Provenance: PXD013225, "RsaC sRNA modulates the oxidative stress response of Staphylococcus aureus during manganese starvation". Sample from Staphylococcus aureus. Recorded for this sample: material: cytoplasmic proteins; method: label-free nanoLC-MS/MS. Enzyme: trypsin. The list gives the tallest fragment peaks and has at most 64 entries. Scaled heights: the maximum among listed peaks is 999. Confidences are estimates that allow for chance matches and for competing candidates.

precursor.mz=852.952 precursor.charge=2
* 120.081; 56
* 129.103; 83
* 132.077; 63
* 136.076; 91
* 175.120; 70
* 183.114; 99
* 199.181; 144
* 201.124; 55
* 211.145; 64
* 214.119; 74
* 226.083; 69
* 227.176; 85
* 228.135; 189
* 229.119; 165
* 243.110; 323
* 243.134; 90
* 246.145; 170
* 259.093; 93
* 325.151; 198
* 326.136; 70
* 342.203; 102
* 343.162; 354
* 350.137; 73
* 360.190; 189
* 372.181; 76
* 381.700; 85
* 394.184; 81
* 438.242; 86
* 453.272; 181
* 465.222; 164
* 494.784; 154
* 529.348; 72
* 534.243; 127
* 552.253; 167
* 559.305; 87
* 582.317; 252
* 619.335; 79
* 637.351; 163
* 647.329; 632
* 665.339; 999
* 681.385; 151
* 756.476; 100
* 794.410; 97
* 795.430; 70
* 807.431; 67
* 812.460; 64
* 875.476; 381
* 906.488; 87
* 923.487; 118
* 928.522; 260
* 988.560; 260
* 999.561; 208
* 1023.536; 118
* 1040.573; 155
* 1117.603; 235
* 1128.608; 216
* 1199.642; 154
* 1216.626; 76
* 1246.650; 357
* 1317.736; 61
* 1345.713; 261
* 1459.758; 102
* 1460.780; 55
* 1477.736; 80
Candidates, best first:
1. HGAQASIPLLEEVNQV, probability 99%
Mods: none
Chemical formula: C74H121N21O25
Theoretical neutral mass: 1703.8842 Da
Backbone bonds with an ion: 12 of 15
Measured neutral mass: 1703.889 Da
Order not fixed by the main ion series: H1-Q4
Peak annotations:
int. SI-H2O 183.114
int. SI 201.124
int. IP 211.145
int. VN 214.119
y2-H2O+ 228.135
y2-NH3+ 229.119
int. NQ 243.110
int. LE 243.134
y2+ 246.145
int. EE 259.093
y3-NH3+ 343.162
y3+ 360.190
b8++ 381.700
b4+ 394.184
b9++ 438.242
int. PLLE 453.272
b5+ 465.222
b10++ 494.784
b6-H2O+ 534.243
b6+ 552.253
b11++ 559.305
int. PLLEE 582.317
b7-H2O+ 647.329
b7+ 665.339
int. PLLEEV 681.385
b15++ 794.410
b9+ 875.476
b10+ 988.560
y9-NH3+ 1023.536
y9+ 1040.573
b11+ 1117.603
b12+ 1246.650
b13+ 1345.713
b14+ 1459.758
Probably mixed in: LLDYAEAGDNIGALLR [z=2] - y1+ 175.120, b2+ 227.176, b3+ 342.203, y5+ 529.348, y7+ 756.476, y9+ 928.522, y10+ 999.561, y11+ 1128.608, y12+ 1199.642, y14+ 1477.736